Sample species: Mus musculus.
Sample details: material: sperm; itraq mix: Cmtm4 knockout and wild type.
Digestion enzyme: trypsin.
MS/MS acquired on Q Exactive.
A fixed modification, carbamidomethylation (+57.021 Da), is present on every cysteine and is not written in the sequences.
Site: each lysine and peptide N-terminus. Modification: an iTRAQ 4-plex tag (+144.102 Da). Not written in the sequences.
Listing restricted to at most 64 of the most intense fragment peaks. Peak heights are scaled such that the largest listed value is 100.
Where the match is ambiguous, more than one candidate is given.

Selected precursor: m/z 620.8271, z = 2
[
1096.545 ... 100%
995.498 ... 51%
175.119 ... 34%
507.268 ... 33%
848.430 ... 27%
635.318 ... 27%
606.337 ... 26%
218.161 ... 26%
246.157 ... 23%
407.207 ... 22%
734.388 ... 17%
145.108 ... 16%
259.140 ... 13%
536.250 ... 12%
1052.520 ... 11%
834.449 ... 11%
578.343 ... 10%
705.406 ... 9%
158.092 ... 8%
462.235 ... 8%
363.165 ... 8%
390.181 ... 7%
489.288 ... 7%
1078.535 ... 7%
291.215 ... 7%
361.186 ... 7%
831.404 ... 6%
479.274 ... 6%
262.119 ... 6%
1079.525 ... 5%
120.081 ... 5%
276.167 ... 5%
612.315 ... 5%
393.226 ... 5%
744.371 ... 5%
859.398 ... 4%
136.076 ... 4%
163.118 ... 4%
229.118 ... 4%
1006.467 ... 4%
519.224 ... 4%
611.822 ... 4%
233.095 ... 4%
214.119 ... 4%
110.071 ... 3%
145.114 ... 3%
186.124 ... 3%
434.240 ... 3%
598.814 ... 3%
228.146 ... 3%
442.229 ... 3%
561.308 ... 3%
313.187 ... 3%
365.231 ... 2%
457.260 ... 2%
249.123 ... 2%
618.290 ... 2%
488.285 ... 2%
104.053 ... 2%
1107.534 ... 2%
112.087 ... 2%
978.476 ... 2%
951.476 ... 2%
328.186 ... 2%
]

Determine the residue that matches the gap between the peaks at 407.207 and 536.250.
The gap is 129.043, which matches glutamate (E), residue mass 129.043.

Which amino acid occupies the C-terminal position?
Arginine (R)

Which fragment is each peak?
175.119: y1 +R, 276.167: y2 +T, 407.207: y3 +M, 536.250: y4 +E, 635.318: y5 +V, 734.388: y6 +V, 848.430: y7 +N, 995.498: y8 +F, 246.157: b1 +T, 393.226: b2 +F, 507.268: b3 +N, 606.337: b4 +V, 705.406: b5 +V, 834.449: b6 +E, 158.092: y1-17, 259.140: y2-17, 390.181: y3-17, 519.224: y4-17, 618.290: y5-17, 831.404: y7-17, 978.476: y8-17, 218.161: a1, 365.231: a2, 479.274: a3, 578.343: a4, 611.822: precursor-18^2+, 612.315: precursor-17^2+, 186.124: internal NV-28, 214.119: internal NV, 229.118: internal VE, 233.095: internal MT, 262.119: internal FN, 313.187: internal NVV, 328.186: internal VVE, 361.186: internal FNV, 442.229: internal NVVE, 104.053: immonium M, 112.087: immonium R-17, 120.081: immonium F, 145.108: intact tag

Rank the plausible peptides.
TFNVVEMTR
Match confidence: 99%

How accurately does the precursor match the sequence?
Against the calculated m/z of 620.8274, the error is -0.6 ppm.

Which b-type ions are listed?
b1, b2, b3, b4, b5 and b6.

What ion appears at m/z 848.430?
m/z 848.430 is y7: the last 7 residues (NVVEMTR), charge 1+.

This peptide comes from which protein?
Epiglycanin (Muc21, D9N008), residues 1599 to 1607.